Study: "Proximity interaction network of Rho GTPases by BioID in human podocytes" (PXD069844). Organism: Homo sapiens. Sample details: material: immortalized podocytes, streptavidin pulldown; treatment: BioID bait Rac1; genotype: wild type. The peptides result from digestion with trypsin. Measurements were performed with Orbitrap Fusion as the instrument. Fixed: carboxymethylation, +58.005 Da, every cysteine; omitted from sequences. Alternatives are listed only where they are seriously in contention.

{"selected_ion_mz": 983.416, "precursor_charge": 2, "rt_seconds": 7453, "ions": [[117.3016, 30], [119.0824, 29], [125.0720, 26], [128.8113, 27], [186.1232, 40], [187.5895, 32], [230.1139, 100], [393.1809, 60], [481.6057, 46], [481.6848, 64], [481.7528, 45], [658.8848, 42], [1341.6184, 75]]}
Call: TQYACPPFDLTECSFK
Chance of being right: 0.60
What each peak is: {"230.11": "b2", "393.18": "b3", "1341.62": "y11"}